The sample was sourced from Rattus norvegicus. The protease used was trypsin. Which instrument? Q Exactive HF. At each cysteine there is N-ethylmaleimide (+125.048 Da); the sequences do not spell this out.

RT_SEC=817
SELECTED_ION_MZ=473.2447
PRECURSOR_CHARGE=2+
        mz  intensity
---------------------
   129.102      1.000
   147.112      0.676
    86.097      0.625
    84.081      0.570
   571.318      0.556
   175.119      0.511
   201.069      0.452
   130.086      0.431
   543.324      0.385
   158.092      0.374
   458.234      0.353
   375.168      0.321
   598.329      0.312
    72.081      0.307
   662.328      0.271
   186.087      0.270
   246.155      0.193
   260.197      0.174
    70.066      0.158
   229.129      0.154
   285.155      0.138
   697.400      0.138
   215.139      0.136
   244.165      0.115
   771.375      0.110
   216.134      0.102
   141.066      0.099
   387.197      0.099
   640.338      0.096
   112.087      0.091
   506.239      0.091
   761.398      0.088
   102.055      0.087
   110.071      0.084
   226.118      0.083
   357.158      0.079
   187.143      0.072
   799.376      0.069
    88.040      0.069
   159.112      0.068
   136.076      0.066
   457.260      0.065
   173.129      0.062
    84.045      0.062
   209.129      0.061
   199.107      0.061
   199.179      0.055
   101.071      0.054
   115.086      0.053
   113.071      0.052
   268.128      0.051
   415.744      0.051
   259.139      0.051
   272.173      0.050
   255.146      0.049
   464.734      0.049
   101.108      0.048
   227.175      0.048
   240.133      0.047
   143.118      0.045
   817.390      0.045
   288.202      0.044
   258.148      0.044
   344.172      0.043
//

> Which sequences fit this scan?
1) RTEALCK (highly likely, 85%)

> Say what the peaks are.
{"147.112": "y1", "375.168": "y2", "387.197": "b3", "458.234": "b4", "571.318": "b5", "799.376": "b6", "129.102": "y1-H2O", "130.086": "y1-NH3", "357.158": "y2-H2O", "771.375": "y6-H2O", "543.324": "a5", "464.734": "p-NH3++", "84.045": "immonium E-H2O", "84.081": "immonium K-NH3", "86.097": "immonium L/I", "101.108": "immonium K", "102.055": "immonium E", "112.087": "immonium R-NH3"}

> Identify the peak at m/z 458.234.
m/z 458.234, ion b4, the first 4 residues (RTEA), charge 1+.

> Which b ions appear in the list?
b3, b4, b5 and b6.

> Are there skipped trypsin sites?
Missed cleavage count: 1; located after R1.